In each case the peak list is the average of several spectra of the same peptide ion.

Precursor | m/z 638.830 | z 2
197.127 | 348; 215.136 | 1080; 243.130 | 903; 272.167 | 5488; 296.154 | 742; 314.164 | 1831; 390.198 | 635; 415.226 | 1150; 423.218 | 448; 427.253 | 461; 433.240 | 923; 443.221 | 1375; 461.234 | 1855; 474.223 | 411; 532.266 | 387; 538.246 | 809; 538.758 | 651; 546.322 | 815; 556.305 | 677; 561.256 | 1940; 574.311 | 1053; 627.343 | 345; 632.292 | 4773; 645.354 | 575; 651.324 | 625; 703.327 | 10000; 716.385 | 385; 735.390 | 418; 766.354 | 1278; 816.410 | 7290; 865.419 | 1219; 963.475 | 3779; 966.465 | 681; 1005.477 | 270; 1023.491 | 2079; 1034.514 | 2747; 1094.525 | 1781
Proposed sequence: ELAFLAASSDPR (firm)
Mods: none
Calculated mass: 1275.6459 Da
Explained intensity: 79%
Bond coverage: 8 of 11
Order not shown by the fragments: E1-L2, S9-D10, P11-R12
Peaks accounted for:
215.136 a2
243.130 b2
272.167 y2
296.154 b3-H2O
314.164 b3
433.240 a4
443.221 b4-H2O
461.234 b4
474.223 y4
546.322 a5
556.305 b5-H2O
561.256 y5
574.311 b5
627.343 b6-H2O
632.292 y6
645.354 b6
703.327 y7
716.385 b7
816.410 y8
963.475 y9
1005.477 b10
1034.514 y10

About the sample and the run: The sample comes from Zea mays. MS2 fragmentation method: CID.